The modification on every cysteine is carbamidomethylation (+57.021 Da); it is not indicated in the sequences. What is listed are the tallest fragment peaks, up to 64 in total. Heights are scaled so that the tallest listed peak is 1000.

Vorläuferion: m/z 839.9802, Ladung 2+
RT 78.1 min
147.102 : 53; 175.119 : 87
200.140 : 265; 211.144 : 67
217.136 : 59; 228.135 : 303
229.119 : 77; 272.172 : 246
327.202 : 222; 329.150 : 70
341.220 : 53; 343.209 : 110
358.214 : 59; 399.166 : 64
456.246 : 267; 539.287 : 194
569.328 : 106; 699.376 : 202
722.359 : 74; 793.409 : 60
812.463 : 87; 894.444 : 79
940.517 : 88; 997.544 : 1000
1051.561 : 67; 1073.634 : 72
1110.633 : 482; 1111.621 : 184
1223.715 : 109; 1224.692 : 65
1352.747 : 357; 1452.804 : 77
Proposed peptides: {"NLVELIGQIEQVAPR": "confident, 99%"}
Modified residues: none; Calculated monoisotopic mass: 1677.9414 Da; Cleavages seen: 11 of 14; Taxon: Brucella abortus; Neutral mass: 1677.946 Da
Peak labels:
175.119  y(1)
200.140  a(2)
228.135  b(2)
229.119  internal-VE
272.172  y(2)
327.202  b(3)
343.209  y(3)
456.246  b(4)
569.328  b(5)
699.376  y(6)
812.463  y(7)
940.517  y(8)
997.544  y(9)
1110.633  y(10)
1223.715  y(11)
1352.747  y(12)

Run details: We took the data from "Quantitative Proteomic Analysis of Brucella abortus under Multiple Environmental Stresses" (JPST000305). Sample origin: Brucella abortus. enzyme=trypsin. The measurements were made on Q Exactive.